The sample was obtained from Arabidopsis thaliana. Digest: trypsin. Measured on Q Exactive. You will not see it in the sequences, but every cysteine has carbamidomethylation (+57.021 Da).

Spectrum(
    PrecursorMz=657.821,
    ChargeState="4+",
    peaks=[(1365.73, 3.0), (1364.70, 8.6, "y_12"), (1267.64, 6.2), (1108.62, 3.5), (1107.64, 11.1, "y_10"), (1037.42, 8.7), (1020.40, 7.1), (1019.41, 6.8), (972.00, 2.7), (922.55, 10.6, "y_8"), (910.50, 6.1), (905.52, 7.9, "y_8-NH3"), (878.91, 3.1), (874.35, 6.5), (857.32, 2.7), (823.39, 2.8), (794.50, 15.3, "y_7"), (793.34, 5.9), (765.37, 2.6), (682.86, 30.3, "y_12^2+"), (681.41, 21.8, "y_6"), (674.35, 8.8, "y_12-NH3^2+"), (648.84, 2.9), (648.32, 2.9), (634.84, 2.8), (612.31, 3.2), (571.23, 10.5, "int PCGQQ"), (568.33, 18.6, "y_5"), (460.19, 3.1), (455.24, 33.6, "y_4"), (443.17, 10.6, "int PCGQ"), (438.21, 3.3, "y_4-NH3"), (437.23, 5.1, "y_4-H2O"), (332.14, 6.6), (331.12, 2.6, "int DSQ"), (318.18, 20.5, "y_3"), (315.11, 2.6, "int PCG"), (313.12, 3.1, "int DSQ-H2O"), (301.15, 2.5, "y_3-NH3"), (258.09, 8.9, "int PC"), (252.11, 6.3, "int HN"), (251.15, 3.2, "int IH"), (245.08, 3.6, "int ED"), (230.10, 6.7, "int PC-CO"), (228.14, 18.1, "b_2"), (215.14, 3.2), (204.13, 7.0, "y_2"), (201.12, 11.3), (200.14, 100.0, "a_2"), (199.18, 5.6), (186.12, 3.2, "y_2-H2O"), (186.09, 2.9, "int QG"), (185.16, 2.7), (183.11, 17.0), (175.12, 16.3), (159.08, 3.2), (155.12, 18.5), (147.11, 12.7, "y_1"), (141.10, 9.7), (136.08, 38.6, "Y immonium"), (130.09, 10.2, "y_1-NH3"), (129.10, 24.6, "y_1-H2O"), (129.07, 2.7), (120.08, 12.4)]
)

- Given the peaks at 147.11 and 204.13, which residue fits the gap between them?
  They sit 57.02 apart, and that matches glycine (G) (residue mass 57.02).

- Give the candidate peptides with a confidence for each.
  NIEDSQGKDNYPCGQQLLIHNGK (0.99)

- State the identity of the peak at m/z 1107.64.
  m/z 1107.64 is labelled y_10, which refers to the last 10 residues (GQQLLIHNGK), charge 1+.

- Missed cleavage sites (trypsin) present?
  The chain stayed uncut after K8, which makes 1.

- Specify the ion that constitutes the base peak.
  The peak at m/z 200.14 is the ion a_2, which here means the first 2 residues (NI), charge 1+, minus CO.